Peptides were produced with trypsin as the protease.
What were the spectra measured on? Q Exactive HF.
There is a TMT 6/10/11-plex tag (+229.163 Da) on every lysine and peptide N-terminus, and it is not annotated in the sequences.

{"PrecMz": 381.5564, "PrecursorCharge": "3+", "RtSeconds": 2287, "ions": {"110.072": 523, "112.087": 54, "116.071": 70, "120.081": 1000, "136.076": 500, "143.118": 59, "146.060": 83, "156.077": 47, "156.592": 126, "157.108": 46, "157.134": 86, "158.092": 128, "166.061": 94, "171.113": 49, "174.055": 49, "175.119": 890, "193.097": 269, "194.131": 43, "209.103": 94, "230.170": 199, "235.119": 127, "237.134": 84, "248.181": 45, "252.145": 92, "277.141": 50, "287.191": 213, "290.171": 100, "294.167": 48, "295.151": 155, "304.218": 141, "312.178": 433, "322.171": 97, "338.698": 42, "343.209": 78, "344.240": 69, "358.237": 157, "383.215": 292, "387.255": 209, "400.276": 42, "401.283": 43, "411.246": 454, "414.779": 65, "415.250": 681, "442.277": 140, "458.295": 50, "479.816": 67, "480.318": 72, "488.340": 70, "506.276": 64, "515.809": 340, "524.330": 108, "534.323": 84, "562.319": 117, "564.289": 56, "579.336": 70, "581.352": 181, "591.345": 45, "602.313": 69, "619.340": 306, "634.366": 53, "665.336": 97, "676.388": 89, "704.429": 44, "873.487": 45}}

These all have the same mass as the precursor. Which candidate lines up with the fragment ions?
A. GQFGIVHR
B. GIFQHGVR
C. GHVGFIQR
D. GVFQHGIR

Answer A: GQFGIVHR.

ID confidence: very high, 99%
Peak labels:
175.12 → y(1)
312.18 → y(2)
156.59 → y(2) 2+
411.25 → y(3)
524.33 → y(4)
581.35 → y(5)
287.19 → b(1)
415.25 → b(2)
562.32 → b(3)
619.34 → b(4)
157.11 → y(1)-H2O
158.09 → y(1)-NH3
294.17 → y(2)-H2O
295.15 → y(2)-NH3
602.31 → b(4)-NH3
387.26 → a(2)
534.32 → a(3)
591.35 → a(4)
143.12 → internal GI-CO
171.11 → internal GI
237.13 → internal VH
110.07 → imm H
112.09 → imm R-NH3
120.08 → imm F
230.17 → cleaved tag